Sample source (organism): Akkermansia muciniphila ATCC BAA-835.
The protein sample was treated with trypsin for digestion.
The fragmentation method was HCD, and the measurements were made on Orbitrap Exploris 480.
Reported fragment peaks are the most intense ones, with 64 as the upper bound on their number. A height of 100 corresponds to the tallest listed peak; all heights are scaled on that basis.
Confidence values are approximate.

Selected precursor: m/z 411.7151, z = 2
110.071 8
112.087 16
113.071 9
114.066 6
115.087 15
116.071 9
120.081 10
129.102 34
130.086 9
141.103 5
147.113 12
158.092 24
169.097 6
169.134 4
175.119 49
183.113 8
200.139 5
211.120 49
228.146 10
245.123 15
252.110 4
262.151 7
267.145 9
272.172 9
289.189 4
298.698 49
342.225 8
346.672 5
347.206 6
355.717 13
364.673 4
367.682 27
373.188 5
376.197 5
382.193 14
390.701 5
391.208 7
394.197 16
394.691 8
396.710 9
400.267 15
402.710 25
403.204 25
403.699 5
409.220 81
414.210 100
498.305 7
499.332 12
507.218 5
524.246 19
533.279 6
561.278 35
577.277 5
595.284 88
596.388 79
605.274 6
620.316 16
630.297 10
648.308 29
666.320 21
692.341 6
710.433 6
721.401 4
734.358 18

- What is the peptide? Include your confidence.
  ARADFSR
Certainty: 0.99

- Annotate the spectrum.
  112.087 -> imm(R-NH3) | 120.081 -> imm(F) | 158.092 -> y1-NH3+ | 175.119 -> y1+ | 211.120 -> b2-NH3+ | 228.146 -> b2+ | 245.123 -> y2-NH3+ | 262.151 -> y2+ | 367.682 -> y6-NH3++ | 376.197 -> y6++ | 391.208 -> y3-H2O+ | 402.710 -> parent-H2O++ | 403.204 -> parent-NH3++ | 409.220 -> y3+ | 414.210 -> b4+ | 507.218 -> y4-NH3+ | 524.246 -> y4+ | 533.279 -> a5+ | 561.278 -> b5+ | 577.277 -> y5-H2O+ | 595.284 -> y5+ | 620.316 -> a6+ | 630.297 -> b6-H2O+ | 648.308 -> b6+ | 734.358 -> y6-NH3+
Likely interfering peptide: INPVKPR/2 at m/z 412.26, with 272.172 -> y2+ | 400.267 -> y3+ | 499.332 -> y4+ | 596.388 -> y5+ | 710.433 -> y6+